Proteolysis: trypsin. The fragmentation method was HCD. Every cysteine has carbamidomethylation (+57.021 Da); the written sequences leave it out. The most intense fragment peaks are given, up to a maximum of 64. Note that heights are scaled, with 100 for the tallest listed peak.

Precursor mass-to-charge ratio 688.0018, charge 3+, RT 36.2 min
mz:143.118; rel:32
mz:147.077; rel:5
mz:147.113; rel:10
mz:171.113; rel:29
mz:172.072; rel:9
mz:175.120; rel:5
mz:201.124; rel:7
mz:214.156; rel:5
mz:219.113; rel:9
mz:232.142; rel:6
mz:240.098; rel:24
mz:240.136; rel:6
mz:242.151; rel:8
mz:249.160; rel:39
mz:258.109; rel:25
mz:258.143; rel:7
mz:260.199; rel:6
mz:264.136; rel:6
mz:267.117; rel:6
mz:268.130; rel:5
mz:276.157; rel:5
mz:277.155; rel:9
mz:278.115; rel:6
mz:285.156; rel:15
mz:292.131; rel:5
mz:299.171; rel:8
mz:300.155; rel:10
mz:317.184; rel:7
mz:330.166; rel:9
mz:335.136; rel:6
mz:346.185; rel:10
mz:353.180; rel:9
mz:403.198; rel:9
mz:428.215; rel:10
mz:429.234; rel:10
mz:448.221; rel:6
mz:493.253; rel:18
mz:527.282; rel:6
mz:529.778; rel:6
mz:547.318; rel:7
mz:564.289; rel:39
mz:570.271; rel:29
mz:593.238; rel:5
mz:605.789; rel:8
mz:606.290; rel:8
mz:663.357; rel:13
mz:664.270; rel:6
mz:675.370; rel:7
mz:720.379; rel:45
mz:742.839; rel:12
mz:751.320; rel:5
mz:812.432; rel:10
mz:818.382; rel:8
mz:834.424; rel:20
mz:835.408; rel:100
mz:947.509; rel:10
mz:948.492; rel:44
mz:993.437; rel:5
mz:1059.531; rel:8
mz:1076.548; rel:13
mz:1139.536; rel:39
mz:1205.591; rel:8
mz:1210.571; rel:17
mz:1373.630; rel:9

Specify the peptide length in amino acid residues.
Number of residues: 18.

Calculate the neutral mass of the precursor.
2060.984 Da, found by subtracting 1.00728 from the m/z and multiplying the difference by 3.

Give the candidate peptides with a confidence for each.
- LYNGLQYAPDDHQASIEK: 0.99

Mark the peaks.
{"y1 +K": 147.11, "y2 +E": 276.16, "y6": 675.37, "y7 +H": 812.43, "y10 +PDD": 1139.54, "y10 2+": 570.27, "y11 +A": 1210.57, "y11 2+": 605.79, "y12 +Y": 1373.63, "b2 +LY": 277.16, "b4 +NG": 448.22, "y2-H2O": 258.14, "y13-NH3 2+": 742.84, "b7-H2O": 834.42, "b7-NH3": 835.41, "a2": 249.16, "internal-NGL": 285.16, "internal-GLQ": 299.17, "internal-SIE": 330.17, "internal-YNG": 335.14, "internal-PDDHQA": 664.27, "y11 2+ isotope": 606.29}

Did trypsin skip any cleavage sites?
None were missed.

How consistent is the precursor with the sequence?
By calculation the m/z is 688.0007, which means an error of +1.6 ppm.

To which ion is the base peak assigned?
The ion at m/z 835.408 is b7-NH3, corresponding to the first 7 residues (LYNGLQY), charge 1+ after loss of ammonia.

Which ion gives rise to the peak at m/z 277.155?
mz=277.155; ion=b2; description=the first 2 residues (LY), charge 1+